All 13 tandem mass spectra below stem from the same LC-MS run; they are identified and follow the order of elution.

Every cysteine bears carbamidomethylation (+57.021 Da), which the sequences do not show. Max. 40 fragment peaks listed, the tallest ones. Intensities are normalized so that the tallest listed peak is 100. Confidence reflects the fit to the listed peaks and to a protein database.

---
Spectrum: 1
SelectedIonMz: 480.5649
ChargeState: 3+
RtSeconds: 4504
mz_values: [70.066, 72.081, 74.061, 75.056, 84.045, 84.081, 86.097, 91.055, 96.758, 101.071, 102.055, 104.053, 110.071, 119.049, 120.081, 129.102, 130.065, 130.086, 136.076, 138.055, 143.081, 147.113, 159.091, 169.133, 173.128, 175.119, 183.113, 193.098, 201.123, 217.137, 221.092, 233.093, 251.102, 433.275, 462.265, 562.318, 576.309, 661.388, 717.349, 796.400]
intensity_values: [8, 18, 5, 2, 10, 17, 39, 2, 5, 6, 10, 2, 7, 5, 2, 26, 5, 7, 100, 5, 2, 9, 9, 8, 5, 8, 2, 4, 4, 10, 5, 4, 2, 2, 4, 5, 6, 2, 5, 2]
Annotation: 72.081 = imm. V, 74.061 = y1²⁺, 84.045 = imm. E-H2O, 84.081 = imm. K-NH3, 101.071 = imm. Q, 102.055 = imm. E, 129.102 = y1-H2O, 130.086 = y1-NH3, 136.076 = imm. Y, 147.113 = y1, 159.091 = imm. W, 251.102 = a2, 433.275 = y4, 562.318 = y5, 661.388 = y6
Peptide candidates:
- YDGQWEVEGTKK	strong
Chemical formula: C64H94N16O22
Monoisotopic mass: 1438.6729 Da
Neutral mass: 1438.673 Da

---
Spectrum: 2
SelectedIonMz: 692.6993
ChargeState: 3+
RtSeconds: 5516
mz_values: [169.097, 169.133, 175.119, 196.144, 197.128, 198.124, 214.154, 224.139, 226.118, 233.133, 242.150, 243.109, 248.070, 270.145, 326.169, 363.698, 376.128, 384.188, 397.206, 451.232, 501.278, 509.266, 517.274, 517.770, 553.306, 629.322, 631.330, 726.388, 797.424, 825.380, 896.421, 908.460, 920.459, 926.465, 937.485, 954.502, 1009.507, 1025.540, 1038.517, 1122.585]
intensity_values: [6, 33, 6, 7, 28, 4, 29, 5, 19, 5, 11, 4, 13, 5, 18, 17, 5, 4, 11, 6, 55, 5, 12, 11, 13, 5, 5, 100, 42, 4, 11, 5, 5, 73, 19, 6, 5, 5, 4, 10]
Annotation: 169.097 = internal PA, 169.133 = internal PV-CO, 175.119 = y1, 197.128 = internal PV, 198.124 = internal PQ-CO, 214.154 = a2, 224.139 = b2-H2O, 226.118 = internal PQ, 242.150 = b2, 270.145 = internal PAT, 326.169 = internal PVE, 363.698 = y7²⁺, 384.188 = internal PATN, 397.206 = internal PVEA, 501.278 = y5, 517.274 = b10-H2O²⁺, 517.770 = b10-NH3²⁺, 553.306 = b5-H2O, 631.330 = b12-H2O²⁺, 726.388 = y7, 797.424 = y8, 908.460 = y9-H2O, 926.465 = y9, 954.502 = b9, 1025.540 = y10, 1122.585 = y11
Peptide candidates:
- QINSKPATNPVEAPQPATGR	strong
Chemical formula: C88H146N28O30
Monoisotopic mass: 2075.0760 Da
Neutral mass: 2075.076 Da

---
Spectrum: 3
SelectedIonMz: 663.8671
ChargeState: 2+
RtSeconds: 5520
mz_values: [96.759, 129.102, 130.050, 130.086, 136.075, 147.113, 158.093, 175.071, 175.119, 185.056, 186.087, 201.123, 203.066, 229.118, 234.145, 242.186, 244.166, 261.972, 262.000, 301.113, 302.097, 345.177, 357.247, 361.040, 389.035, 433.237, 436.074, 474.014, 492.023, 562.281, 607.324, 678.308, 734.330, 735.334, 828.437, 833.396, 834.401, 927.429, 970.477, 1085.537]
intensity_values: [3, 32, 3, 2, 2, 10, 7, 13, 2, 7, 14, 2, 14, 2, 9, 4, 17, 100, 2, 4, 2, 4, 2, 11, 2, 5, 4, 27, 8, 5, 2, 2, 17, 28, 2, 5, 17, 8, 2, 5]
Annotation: 129.102 = y1-H2O, 130.086 = y1-NH3, 147.113 = y1, 242.186 = b2, 244.166 = y2, 357.247 = y3, 607.324 = y11²⁺, 828.437 = y8, 970.477 = b9, 1085.537 = y10
Peptide candidates:
- IKEQLGGEDIPK	strong
Chemical formula: C58H99N15O20
Monoisotopic mass: 1325.7191 Da
Neutral mass: 1325.720 Da

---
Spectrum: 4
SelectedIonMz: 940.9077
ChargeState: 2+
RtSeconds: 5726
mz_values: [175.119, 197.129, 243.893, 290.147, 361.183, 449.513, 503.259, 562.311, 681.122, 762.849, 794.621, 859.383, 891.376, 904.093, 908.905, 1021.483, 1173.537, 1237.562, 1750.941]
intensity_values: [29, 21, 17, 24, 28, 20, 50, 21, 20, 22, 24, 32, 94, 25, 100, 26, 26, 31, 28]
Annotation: 175.119 = y1, 197.129 = b2, 290.147 = y2, 361.183 = y3, 503.259 = y5, 859.383 = y17-CH4SO²⁺, 891.376 = y17²⁺, 1021.483 = y10, 1237.562 = y12
Peptide candidates:
- VPCATDSEM(ox)NSAVAAADR	strong
Chemical formula: C73H121N23O31S2
Monoisotopic mass: 1879.8040 Da
Neutral mass: 1879.801 Da

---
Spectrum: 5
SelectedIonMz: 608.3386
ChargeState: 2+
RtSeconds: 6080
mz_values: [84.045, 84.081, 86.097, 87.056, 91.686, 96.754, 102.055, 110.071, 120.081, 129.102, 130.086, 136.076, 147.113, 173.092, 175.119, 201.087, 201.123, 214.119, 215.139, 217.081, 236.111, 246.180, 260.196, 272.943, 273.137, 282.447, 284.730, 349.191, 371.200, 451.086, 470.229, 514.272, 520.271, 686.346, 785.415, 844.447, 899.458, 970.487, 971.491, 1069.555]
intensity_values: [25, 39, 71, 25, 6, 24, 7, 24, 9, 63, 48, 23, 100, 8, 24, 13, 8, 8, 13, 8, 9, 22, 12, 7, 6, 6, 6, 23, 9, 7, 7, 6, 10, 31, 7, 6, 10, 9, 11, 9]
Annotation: 84.081 = imm. K-NH3, 86.097 = imm. L/I, 87.056 = imm. N, 129.102 = y1-H2O, 130.086 = y1-NH3, 147.113 = y1, 201.123 = internal LS, 214.119 = internal VN, 246.180 = y2, 371.200 = b3, 686.346 = b6, 785.415 = b7, 899.458 = b8, 970.487 = b9, 971.491 = b9+i, 1069.555 = b10
Peptide candidates:
- RVDLSDVNAVK	very strong
Chemical formula: C51H90N16O18
Monoisotopic mass: 1214.6619 Da
Neutral mass: 1214.663 Da

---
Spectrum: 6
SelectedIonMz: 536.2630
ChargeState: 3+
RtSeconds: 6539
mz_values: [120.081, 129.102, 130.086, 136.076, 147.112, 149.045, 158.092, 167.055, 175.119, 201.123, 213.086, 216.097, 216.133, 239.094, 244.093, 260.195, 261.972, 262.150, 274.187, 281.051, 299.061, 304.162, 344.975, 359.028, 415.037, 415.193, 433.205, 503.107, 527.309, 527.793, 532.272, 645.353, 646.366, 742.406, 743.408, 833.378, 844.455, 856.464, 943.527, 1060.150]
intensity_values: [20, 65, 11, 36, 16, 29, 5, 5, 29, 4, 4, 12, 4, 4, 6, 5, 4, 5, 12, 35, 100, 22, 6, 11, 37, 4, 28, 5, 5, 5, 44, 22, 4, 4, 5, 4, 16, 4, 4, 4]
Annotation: 158.092 = y1-NH3, 175.119 = y1, 216.133 = b2, 304.162 = y2, 415.193 = y3-H2O, 433.205 = y3, 532.272 = y4, 645.353 = y5, 833.378 = b8
Peptide candidates:
- SKMEATANELVEER	very strong
Chemical formula: C65H111N19O26S
Monoisotopic mass: 1605.7668 Da
Neutral mass: 1605.767 Da

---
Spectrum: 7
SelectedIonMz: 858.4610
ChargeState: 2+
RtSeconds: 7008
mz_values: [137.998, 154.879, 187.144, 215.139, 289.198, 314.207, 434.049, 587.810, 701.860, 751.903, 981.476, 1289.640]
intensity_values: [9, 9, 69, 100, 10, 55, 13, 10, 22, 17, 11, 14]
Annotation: 187.144 = a2, 215.139 = b2, 314.207 = b3, 587.810 = y10²⁺, 701.860 = y12²⁺, 1289.640 = y11
Peptide candidates:
- TLVLDTNANKEELQK	strong
Chemical formula: C73H126N20O27
Monoisotopic mass: 1714.9101 Da
Neutral mass: 1714.907 Da

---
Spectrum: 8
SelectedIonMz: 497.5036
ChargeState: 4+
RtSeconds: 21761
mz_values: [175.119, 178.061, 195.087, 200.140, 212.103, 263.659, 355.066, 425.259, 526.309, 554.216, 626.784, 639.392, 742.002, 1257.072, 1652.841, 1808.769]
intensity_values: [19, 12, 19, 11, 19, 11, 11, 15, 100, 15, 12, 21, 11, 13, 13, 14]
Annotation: 175.119 = y1, 195.087 = b2, 212.103 = internal NP, 263.659 = y4²⁺, 425.259 = y3, 526.309 = y4, 554.216 = b5, 639.392 = y5
Peptide candidates:
- GHMNNNPNLENLLTHIR	strong
Chemical formula: C83H135N29O26S
Monoisotopic mass: 1985.9854 Da
Neutral mass: 1985.985 Da

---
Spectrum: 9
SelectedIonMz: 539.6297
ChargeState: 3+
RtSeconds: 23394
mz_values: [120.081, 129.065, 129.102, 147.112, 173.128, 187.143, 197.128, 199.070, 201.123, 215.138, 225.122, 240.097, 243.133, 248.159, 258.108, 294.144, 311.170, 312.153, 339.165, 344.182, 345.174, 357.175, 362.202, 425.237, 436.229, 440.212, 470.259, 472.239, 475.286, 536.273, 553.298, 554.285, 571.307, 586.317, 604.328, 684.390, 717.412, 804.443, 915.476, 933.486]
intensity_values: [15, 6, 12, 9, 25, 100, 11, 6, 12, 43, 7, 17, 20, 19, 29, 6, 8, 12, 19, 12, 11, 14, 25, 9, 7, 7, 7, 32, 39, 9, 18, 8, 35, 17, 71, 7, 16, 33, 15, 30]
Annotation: 129.102 = y1-H2O, 147.112 = y1, 173.128 = internal SI-CO, 187.143 = a2, 197.128 = b2-H2O, 201.123 = internal SI, 215.138 = b2, 225.122 = internal IE-H2O, 240.097 = internal EQ-H2O, 243.133 = internal IE, 248.159 = y2, 258.108 = internal EQ, 339.165 = internal EQV-H2O, 344.182 = b3, 345.174 = y3-NH3, 357.175 = internal EQV, 362.202 = y3, 425.237 = y11³⁺, 470.259 = internal IEQV, 472.239 = b4, 475.286 = y4, 553.298 = b5-H2O, 554.285 = b5-NH3, 571.307 = b5, 586.317 = y5-H2O, 604.328 = y5, 684.390 = b6, 717.412 = y6, 804.443 = y7, 915.476 = y8-H2O, 933.486 = y8
Peptide candidates:
- TIEQVIESIELNTK	very strong
Chemical formula: C70H121N17O26
Monoisotopic mass: 1615.8669 Da
Neutral mass: 1615.867 Da

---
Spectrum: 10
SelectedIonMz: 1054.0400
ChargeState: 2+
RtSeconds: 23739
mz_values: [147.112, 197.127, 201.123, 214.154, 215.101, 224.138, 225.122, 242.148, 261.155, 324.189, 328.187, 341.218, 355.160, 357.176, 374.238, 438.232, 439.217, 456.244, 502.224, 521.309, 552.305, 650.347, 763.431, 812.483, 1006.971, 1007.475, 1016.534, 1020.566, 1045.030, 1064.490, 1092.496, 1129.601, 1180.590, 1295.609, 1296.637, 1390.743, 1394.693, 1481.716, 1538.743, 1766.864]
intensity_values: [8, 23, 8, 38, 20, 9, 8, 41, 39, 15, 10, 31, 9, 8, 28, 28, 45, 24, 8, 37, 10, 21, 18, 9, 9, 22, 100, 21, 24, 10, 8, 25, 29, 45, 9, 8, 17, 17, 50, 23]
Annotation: 147.112 = y1, 201.123 = internal SL, 214.154 = a2, 215.101 = internal VD, 224.138 = b2-H2O, 225.122 = b2-NH3, 242.148 = b2, 261.155 = y2, 324.189 = b3-NH3, 328.187 = internal LVD, 341.218 = b3, 374.238 = y3, 438.232 = b4-H2O, 439.217 = b4-NH3, 456.244 = b4, 521.309 = y4, 552.305 = b5-NH3, 650.347 = y5, 763.431 = y6, 1020.566 = y9, 1045.030 = precursor-H2O²⁺, 1180.590 = y10, 1394.693 = y12, 1481.716 = y13, 1538.743 = y14, 1766.864 = y16
Peptide candidates:
- QLVDLGSVDCGSLLEFLNK	very strong
Chemical formula: C92H151N23O31S
Monoisotopic mass: 2106.0667 Da
Neutral mass: 2106.065 Da

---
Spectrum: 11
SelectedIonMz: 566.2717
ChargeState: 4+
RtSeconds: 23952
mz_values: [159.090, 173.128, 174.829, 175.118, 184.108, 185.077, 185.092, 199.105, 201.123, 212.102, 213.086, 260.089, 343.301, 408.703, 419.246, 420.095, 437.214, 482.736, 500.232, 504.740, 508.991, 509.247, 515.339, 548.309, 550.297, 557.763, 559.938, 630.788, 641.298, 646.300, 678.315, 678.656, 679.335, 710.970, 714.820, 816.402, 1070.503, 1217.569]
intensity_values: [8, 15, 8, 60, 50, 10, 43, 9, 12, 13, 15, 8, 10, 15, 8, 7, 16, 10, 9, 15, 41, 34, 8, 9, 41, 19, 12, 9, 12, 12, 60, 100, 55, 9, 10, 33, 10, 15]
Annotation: 175.118 = y1, 199.105 = internal TP, 212.102 = b2-H2O, 213.086 = b2-NH3, 408.703 = y6²⁺, 437.214 = y3, 508.991 = y16⁴⁺, 509.247 = y8-NH3²⁺, 550.297 = y4, 557.763 = b9²⁺, 559.938 = y13³⁺, 630.788 = y10-NH3²⁺, 641.298 = b11-H2O²⁺, 678.315 = y16³⁺, 679.335 = y5, 816.402 = y6
Peptide candidates:
- QTPEEMRLENAFHEIFDR	strong
Chemical formula: C98H148N28O32S
Monoisotopic mass: 2261.0535 Da
Neutral mass: 2261.058 Da

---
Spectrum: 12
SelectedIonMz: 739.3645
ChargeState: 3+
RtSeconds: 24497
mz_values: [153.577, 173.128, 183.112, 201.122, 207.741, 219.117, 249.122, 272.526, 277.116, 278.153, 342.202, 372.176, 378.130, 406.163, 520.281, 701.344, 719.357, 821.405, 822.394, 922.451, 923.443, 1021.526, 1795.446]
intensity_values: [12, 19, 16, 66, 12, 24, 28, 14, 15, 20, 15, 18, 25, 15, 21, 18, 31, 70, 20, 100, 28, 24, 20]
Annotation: 173.128 = a2, 183.112 = b2-H2O, 201.122 = b2, 249.122 = internal TF, 277.116 = internal FE, 278.153 = y2, 342.202 = internal ELV, 372.176 = internal EEL, 378.130 = internal TEM(ox), 520.281 = y4, 701.344 = b6-H2O, 719.357 = b6, 821.405 = y7, 922.451 = y8, 1021.526 = y9
Peptide candidates:
- VTFEELVTEM(ox)VTSDVELMK	strong
Chemical formula: C96H158N20O35S2
Monoisotopic mass: 2215.0640 Da
Neutral mass: 2215.072 Da

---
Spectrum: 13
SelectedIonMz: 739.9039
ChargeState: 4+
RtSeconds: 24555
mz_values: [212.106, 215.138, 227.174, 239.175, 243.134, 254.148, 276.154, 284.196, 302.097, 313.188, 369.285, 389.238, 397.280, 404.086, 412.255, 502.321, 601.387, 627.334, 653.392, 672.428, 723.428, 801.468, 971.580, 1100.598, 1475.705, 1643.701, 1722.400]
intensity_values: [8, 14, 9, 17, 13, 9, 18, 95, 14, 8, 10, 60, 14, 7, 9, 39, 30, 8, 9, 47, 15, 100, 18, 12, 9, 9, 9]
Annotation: 215.138 = internal LT, 227.174 = internal II, 243.134 = internal IE, 276.154 = y2, 284.196 = b3, 302.097 = internal DEG, 369.285 = a4, 389.238 = y3, 397.280 = b4, 502.321 = y4, 601.387 = y5, 653.392 = b8, 672.428 = y6, 801.468 = y7, 971.580 = y9, 1100.598 = y10
Peptide candidates:
- VAIIGAGASGLTSLKECLDEGIEAVILEK	strong
Chemical formula: C129H222N32O44S
Monoisotopic mass: 2955.5838 Da
Neutral mass: 2955.586 Da

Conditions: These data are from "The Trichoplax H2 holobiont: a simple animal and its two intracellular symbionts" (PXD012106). The biological source of the sample is Trichoplax sp. H2. Conditions of this sample: material: whole animals. Proteins were digested with trypsin. Acquired on Q Exactive with HCD.